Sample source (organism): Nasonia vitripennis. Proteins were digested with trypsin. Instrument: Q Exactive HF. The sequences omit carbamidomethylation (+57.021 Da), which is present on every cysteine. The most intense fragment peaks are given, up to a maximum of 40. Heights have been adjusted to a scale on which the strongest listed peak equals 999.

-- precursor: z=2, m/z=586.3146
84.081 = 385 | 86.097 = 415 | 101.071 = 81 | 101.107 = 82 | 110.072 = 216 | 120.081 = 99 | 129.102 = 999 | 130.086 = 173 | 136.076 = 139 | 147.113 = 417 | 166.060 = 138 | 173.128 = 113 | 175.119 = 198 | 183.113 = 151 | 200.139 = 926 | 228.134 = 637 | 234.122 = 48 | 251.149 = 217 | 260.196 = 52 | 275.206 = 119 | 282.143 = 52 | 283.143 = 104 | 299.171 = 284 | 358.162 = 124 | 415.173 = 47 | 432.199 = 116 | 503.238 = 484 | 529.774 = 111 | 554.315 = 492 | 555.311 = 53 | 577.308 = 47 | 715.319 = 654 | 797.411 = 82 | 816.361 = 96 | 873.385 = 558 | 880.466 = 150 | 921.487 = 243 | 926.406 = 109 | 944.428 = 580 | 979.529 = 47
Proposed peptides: {"KVM[+15.9949]FAM[+15.9949]TAIK": 0.90}
Modified residues: oxidation on M3 and oxidation on M6
Monoisotopic mass: 1170.6141 Da
Precursor error: +0.5 ppm
Share of listed intensity explained: 34%
Cleavages seen: 3 of 9
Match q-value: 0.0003
Protein match: Small ribosomal subunit protein uS13 (A0A7M7QJM0)
Position in protein: 25-34
Species: Nasonia vitripennis
Order not shown by the fragments: K1-M3, F4-A8
Marked peaks:
84.081 = 385 imm K-NH3 | 86.097 = 415 imm L/I | 101.071 = 81 unknown | 101.107 = 82 a1 | 110.072 = 216 unknown | 120.081 = 99 imm F | 129.102 = 999 y1-H2O | 130.086 = 173 y1-NH3 | 136.076 = 139 unknown | 147.113 = 417 y1 | 166.060 = 138 unknown | 173.128 = 113 unknown | 175.119 = 198 unknown | 183.113 = 151 unknown | 200.139 = 926 unknown | 228.134 = 637 unknown | 234.122 = 48 unknown | 251.149 = 217 unknown | 260.196 = 52 y2 | 275.206 = 119 unknown | 282.143 = 52 unknown | 283.143 = 104 unknown | 299.171 = 284 unknown | 358.162 = 124 unknown | 415.173 = 47 unknown | 432.199 = 116 unknown | 503.238 = 484 unknown | 529.774 = 111 unknown | 554.315 = 492 parent-CH4SO(2+) | 555.311 = 53 unknown | 577.308 = 47 parent-H2O(2+) | 715.319 = 654 unknown | 797.411 = 82 y7 | 816.361 = 96 unknown | 873.385 = 558 unknown | 880.466 = 150 y8-CH4SO | 921.487 = 243 unknown | 926.406 = 109 unknown | 944.428 = 580 unknown | 979.529 = 47 y9-CH4SO
Probably co-isolated: NLAGTPDAPCR/2 at m/z 586.28, with y1 175.119 | b2 228.134 | b3 299.171 | y3 432.199 | y4 503.238 | y6 715.319 | y8 873.385 | y9 944.428